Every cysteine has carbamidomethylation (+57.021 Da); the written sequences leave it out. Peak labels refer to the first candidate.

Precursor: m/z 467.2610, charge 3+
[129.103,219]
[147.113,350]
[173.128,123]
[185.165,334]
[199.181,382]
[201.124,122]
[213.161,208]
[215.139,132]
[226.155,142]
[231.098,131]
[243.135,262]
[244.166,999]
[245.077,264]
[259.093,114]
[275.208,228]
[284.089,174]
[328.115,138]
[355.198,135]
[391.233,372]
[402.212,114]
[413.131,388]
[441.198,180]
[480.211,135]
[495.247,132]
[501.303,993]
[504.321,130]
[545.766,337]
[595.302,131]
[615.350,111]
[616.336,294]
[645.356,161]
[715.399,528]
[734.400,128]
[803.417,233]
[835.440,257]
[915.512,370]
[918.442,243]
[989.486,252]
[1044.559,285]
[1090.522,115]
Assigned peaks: 147.113 y1; 275.208 y2; 501.303 y4; 616.336 y5; 715.399 y6; 915.512 y8; 1044.559 y9; 129.103 y1-H2O; 199.181 a2; 355.198 internal-PEK; 441.198 internal-VDPE
Call: IIEESIVDPEKK, 0.99
Modified residues: none
Precursor error: +0.4 ppm
Explained intensity: 38%
Protein match: Protein preli-like (LOC113492470, A0A7E5VBR3)
Position in protein: 76-87
Measured neutral mass: 1398.761 Da
Residues whose order the peaks leave open: I1-E3, S5-I6, P9-E10

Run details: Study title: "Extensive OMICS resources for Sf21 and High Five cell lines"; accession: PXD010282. Organisms in this study: Spodoptera frugiperda and Trichoplusia ni. Recorded for this sample: strain: High Five; material: cells; extract: tryptic peptides, high pH reversed-phase prefractionated; method: MaxQuant Andromeda peak list, HCD FTMS. Proteolysis was carried out with trypsin. Note that fragments of known charge are reported as if singly charged.